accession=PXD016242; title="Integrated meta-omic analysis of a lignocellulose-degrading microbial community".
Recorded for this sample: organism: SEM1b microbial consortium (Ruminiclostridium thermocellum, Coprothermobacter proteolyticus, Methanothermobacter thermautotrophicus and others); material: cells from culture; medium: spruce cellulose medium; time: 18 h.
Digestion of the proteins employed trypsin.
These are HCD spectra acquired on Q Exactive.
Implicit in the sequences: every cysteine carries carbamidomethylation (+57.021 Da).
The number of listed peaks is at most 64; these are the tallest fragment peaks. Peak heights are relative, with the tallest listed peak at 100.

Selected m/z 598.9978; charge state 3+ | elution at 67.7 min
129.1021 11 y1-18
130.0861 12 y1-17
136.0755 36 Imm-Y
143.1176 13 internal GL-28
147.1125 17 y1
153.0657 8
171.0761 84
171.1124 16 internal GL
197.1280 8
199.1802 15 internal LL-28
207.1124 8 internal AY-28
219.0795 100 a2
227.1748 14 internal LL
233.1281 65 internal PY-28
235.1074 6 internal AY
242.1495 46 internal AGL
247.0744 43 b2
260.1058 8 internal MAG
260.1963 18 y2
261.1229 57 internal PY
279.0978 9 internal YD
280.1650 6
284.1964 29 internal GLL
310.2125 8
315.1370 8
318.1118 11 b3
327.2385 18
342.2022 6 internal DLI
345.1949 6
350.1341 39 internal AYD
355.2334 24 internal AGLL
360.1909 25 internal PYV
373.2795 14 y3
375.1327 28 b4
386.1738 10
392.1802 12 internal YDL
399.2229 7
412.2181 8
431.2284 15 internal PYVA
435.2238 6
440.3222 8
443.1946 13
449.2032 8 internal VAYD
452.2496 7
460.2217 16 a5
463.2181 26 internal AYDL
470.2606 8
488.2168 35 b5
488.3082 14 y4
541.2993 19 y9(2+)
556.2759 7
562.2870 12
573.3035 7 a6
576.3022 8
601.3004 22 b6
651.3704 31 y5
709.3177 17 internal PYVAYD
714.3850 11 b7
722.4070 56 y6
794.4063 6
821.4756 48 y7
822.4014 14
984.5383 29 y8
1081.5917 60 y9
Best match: DMAGLLLPYVAYDLIK (very high)
Theoretical neutral mass: 1793.9637 Da
Intensity explained: 81%
Bond coverage: 14 of 15
Taxon: Acetivibrio thermocellus
Stretches of unproven order: D1-M2